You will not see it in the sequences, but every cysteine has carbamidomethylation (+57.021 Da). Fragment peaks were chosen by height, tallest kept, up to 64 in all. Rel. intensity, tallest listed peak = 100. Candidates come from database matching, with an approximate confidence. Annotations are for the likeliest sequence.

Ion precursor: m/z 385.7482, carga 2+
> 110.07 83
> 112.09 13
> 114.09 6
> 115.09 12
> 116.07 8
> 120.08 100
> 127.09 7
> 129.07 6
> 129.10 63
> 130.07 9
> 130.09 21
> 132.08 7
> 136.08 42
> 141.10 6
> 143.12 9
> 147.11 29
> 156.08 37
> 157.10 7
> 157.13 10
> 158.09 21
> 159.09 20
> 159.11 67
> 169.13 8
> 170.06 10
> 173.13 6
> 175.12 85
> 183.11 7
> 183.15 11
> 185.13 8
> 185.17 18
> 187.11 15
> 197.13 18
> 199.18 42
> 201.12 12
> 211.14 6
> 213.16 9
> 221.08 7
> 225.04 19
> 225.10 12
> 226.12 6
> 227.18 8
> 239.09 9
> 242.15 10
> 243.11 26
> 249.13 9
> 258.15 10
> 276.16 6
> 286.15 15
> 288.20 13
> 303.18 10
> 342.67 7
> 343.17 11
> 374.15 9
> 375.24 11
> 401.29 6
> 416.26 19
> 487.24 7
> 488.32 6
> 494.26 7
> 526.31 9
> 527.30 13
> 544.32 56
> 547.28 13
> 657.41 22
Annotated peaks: 112.09: imm R-NH3, 158.09: y1-NH3, 175.12: y1, 199.18: a2, 227.18: b2, 242.15: int GLA, 416.26: y4, 544.32: y5, 657.41: y6
Proposed peptides:
  LLQGLAR	0.65
  LLQVAAR	0.25
  LLQALGR	0.05
Precursor neutral mass: 769.482 Da

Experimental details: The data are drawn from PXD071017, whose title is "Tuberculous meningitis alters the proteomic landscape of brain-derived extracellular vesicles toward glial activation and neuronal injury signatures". The biological source of the sample is Oryctolagus cuniculus. Experimental condition: material: brain-derived extracellular vesicles. The sample was digested using trypsin. MS/MS acquired on Orbitrap Exploris 240.